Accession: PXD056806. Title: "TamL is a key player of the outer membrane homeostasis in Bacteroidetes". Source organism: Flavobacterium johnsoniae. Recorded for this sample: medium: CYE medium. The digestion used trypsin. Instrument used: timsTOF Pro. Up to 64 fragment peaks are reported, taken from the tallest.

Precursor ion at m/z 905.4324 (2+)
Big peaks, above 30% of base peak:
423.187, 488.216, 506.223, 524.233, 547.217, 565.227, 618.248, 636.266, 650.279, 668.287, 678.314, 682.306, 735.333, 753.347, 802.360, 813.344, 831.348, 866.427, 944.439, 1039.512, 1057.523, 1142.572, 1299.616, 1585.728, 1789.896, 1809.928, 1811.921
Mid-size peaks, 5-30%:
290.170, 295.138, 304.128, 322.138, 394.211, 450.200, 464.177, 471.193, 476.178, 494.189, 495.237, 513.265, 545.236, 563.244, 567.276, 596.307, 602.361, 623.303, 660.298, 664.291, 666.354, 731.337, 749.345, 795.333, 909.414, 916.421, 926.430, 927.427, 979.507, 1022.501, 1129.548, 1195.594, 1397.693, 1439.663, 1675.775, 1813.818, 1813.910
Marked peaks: y3 +TAV 290.170, y6 +GGY 567.276, y7 +D 682.306, y8 +A 753.347, y9 +I 866.427, y10 +I 979.507, y11 +Y 1142.572, b3 +SSF 322.138, b4 +T 423.187, b5 +T 524.233, b7 +GS 668.287, b8 +Y 831.348, b9 +I 944.439, b10 +I 1057.523, y7-H2O 664.291, y8-H2O 735.333, b3-H2O 304.128, b5-H2O 506.223, b6-H2O 563.244, b7-H2O 650.279, b8-H2O 813.344, b9-H2O 926.430, b10-H2O 1039.512, b9-H2O isotope 927.427
What it could be:
1) SSFTTGSYIIADGGYTAV	very strong, 99%
Theoretical neutral mass: 1808.8469 Da; Mass error: +1.9 ppm; Intensity explained: 49%; Bonds covered: 10 of 17; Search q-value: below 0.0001; Precursor neutral mass: 1808.850 Da